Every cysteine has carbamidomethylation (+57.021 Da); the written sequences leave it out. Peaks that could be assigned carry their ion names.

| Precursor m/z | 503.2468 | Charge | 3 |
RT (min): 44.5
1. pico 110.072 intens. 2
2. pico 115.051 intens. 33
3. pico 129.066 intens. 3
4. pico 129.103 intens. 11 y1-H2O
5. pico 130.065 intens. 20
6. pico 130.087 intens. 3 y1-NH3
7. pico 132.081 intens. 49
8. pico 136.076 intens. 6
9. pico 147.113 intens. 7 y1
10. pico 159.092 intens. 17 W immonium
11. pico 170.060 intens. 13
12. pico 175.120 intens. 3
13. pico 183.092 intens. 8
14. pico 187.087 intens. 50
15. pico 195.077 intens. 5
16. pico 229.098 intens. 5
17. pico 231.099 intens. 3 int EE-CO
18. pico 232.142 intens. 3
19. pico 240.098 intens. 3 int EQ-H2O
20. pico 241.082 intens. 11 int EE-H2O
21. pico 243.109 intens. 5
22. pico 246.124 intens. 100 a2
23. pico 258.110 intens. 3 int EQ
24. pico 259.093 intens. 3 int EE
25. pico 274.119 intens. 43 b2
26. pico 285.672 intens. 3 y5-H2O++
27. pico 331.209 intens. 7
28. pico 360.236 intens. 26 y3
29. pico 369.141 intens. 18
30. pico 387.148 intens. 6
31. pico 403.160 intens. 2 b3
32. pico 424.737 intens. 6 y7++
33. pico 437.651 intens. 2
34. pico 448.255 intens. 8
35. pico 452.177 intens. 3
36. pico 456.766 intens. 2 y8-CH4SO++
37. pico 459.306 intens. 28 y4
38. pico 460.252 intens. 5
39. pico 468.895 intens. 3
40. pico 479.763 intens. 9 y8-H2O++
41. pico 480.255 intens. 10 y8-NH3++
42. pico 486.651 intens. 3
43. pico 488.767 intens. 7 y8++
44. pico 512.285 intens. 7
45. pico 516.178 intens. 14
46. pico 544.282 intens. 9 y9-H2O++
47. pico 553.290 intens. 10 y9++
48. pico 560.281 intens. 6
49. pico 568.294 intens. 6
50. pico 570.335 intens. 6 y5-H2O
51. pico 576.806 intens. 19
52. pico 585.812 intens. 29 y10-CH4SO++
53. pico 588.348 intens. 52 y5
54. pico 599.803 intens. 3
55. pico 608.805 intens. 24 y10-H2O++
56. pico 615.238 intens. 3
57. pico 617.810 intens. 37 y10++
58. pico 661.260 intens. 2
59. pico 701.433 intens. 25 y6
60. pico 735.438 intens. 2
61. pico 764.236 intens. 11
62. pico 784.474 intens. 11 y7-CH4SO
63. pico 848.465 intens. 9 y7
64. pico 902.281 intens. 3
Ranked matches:
- SWEEQM[Oxidation]IEVGRK (prob. 99%)
Mods: oxidation on M6
Chemical formula: C64H102N18O22S
Error: +3.2 ppm
Cleavages seen: 9 of 11
From protein: Transcription factor A, mitochondrial (TFAM, Q00059)
Protein positions: 217-228
Species: Homo sapiens
Order not fixed by the main ion series: S1-W2, G10-R11

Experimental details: The biological source of the sample is Homo sapiens. Proteolytic enzyme: trypsin. The experiment used HCD for fragmentation.